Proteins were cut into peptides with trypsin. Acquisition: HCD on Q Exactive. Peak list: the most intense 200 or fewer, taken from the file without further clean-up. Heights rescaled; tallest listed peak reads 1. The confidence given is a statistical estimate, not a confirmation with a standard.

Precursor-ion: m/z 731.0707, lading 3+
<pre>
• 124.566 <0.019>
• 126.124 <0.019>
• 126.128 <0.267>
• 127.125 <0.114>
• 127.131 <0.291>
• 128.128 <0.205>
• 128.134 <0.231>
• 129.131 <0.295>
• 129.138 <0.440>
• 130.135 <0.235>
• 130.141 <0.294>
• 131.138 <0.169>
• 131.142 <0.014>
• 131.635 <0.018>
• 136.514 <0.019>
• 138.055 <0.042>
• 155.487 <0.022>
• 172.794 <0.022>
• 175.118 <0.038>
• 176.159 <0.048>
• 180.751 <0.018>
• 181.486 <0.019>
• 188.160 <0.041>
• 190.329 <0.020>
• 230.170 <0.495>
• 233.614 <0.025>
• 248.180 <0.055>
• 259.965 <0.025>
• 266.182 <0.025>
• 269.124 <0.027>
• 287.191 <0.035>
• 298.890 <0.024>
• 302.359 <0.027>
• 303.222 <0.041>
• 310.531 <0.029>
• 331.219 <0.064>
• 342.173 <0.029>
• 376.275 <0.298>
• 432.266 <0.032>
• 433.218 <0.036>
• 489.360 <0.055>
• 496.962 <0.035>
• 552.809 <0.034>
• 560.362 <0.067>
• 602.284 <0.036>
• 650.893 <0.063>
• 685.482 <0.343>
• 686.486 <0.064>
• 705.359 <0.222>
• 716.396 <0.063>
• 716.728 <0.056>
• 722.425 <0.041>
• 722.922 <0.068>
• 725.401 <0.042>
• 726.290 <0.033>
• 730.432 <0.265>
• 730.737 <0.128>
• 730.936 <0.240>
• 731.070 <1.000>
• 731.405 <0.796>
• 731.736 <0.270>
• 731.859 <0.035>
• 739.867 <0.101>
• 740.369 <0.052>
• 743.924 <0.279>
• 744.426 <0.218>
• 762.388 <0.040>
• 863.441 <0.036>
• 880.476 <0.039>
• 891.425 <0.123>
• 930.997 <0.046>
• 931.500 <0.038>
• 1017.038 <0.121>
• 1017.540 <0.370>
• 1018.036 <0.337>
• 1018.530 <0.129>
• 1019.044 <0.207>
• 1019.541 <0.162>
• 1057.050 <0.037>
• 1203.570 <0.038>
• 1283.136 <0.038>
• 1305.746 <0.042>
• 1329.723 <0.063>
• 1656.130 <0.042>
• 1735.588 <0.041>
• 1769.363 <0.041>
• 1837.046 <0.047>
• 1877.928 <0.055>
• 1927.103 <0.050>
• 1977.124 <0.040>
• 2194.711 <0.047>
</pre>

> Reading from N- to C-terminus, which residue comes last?
Lysine, i.e. K.

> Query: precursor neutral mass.
2190.190 Da = 3 × (m/z − 1.00728).

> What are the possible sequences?
#1 (+229.16)-TTASDGEQTTREPVLK(+229.16), very strong

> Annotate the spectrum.
126.124 → tag reporter
126.128 → tag reporter
127.125 → tag reporter
127.131 → tag reporter
128.128 → tag reporter
128.134 → tag reporter
129.131 → tag reporter
129.138 → tag reporter
130.135 → tag reporter
130.141 → tag reporter
131.138 → tag reporter
131.142 → tag reporter
230.170 → tag ion
303.222 → a1
331.219 → b1
376.275 → y1
432.266 → b2
489.360 → y2
650.893 → y9²⁺
685.482 → y4
686.486 → y4 isotope
705.359 → b5
725.401 → p-NH3³⁺
731.070 → p³⁺
731.405 → p³⁺ isotope
731.736 → p³⁺ 2nd isotope
743.924 → y11²⁺
744.426 → y11²⁺ isotope
762.388 → b6
880.476 → y14²⁺
891.425 → b7
930.997 → y15²⁺
931.500 → y15²⁺ isotope
1203.570 → b10-H2O

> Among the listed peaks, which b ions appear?
b1, b2, b5, b6 and b7.

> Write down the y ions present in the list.
y1, y2, y4, y9, y11, y14 and y15.